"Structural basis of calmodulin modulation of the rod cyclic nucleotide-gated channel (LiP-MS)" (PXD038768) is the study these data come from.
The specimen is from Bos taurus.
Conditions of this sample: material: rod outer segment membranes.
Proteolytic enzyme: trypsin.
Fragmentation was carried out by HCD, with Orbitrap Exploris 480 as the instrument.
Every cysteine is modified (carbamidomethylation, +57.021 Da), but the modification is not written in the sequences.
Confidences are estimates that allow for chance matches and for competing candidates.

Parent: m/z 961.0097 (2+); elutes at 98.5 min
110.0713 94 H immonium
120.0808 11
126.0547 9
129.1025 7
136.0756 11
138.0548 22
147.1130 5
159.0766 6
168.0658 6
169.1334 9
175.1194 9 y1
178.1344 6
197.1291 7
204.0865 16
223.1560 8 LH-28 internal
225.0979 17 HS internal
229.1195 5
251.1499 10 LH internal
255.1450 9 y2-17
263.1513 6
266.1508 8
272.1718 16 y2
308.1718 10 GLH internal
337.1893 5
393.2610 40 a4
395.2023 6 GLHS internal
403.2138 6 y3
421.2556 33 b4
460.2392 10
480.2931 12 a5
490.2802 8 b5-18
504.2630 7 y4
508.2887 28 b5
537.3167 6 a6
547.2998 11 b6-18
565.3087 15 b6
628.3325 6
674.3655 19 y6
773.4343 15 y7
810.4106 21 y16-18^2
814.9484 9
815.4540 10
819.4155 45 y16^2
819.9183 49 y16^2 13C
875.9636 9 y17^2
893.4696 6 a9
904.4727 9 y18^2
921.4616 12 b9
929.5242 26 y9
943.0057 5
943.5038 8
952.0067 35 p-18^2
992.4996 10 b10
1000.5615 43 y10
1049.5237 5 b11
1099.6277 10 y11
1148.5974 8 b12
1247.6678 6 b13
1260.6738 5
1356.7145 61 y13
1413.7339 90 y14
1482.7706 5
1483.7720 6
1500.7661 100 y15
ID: IGLHSGPCVAGVVGLTMPR (0.99)
Modified residues: only the fixed ones | Elemental formula: C83H141N25O23S2 | Calculated mass: 1920.0074 Da | Protein: Retinal guanylyl cyclase 1 (GUCY2D, P55203) | Organism: Bos taurus | Neutral mass: 1920.005 Da